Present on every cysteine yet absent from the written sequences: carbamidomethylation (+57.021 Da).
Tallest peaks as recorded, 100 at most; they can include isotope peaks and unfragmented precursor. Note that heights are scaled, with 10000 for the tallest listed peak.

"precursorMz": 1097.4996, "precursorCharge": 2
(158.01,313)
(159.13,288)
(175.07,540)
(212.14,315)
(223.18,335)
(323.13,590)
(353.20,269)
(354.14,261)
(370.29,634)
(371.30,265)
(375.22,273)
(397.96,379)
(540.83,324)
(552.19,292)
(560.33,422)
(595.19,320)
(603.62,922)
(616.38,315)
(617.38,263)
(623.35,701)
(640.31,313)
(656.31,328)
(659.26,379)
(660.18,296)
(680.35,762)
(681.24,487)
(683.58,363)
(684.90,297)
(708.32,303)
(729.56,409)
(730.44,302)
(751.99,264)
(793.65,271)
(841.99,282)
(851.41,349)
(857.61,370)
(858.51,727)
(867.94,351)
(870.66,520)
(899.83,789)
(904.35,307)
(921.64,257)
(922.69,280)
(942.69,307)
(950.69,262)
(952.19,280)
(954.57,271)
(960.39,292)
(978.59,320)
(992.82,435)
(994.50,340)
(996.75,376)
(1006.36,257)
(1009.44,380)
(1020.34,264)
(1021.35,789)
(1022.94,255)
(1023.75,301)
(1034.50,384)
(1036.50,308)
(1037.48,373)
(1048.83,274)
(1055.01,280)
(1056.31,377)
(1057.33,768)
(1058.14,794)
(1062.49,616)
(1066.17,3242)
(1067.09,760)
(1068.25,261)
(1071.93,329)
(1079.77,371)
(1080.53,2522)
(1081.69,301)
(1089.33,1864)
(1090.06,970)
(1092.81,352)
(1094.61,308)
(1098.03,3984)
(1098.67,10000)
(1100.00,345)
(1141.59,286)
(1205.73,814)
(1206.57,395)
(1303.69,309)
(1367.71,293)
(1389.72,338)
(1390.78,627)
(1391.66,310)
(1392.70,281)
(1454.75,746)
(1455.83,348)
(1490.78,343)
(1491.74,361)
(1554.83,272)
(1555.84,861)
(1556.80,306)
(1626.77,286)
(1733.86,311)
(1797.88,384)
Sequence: GPGWGNATSSENDKITEM[Oxidation]QR
Match confidence: good
PTMs: oxidation on M18; Error: +4.1 ppm; Share of listed intensity explained: 12%; Backbone bonds with an ion: 7 of 19; Source protein: Uncharacterized protein (Tb10.26.0630, Q389K6); Location: 240-259; Protein's organism: Trypanosoma brucei
Annotation: 158.01 y1-NH3, 175.07 y1, 212.14 b3, 370.29 a4, 552.19 b6-NH3, 623.35 b7-NH3, 640.31 b7, 680.35 y5, 870.66 y15 2+, 921.64 y7, 1036.50 y8, 1089.33 prec-NH3 2+, 1554.83 y13

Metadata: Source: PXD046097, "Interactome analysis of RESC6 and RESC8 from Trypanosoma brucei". Sample: Trypanosoma brucei. Conditions of this sample: strain: procyclic form 29-13; material: mitochondrial extract; extract: streptavidin pulldown of biotinylated proteins; genotype: RESC6-TurboID, RESC14 RNAi. Peptides were produced with trypsin as the protease. Precursors were fragmented using HCD; instrument: Orbitrap Fusion Lumos. Expect fragment mass errors of up to 0.5 m/z.